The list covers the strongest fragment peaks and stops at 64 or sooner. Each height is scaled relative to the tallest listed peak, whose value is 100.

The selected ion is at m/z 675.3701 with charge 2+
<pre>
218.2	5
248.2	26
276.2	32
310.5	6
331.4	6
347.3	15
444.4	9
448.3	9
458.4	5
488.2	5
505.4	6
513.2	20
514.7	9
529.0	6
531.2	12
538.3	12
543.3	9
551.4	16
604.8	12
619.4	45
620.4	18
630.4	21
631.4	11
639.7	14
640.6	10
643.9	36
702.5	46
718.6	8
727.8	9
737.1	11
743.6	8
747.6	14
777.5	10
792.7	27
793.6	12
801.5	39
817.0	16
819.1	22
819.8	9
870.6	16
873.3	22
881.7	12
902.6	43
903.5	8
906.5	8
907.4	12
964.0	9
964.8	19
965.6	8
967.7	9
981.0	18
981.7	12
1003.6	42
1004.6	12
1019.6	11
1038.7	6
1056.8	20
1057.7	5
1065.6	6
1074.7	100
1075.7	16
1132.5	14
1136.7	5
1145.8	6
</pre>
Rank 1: (cam)-FAATTVEEILAK (0.75)
Precursor neutral mass: 1348.726 Da
Fragment ions: y2 218.2, a2 248.2, b2 276.2, y3 331.4, b3 347.3, y4 444.4, b4 448.3, y10-H2O++ 529.0, b5-H2O 531.2, b6-H2O 630.4, b6-H2O M+1 631.4, y6 702.5, b7 777.5, y7 801.5, y8 902.6, y8 M+1 903.5, b8 906.5, y9 1003.6, y9 M+1 1004.6, b9 1019.6, y10 1074.7, y10 M+1 1075.7, b10 1132.5, y11 1145.8

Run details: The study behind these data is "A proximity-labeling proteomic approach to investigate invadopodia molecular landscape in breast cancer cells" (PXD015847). This one is from Homo sapiens. Sample details: strain: MDA-MB-231; material: cells; extract: avidin pulldown of biotinylated proteins. Digestion protease: trypsin. Instrument used: LTQ Orbitrap Velos. Low-resolution MS/MS; allow 0.5 m/z on fragment masses.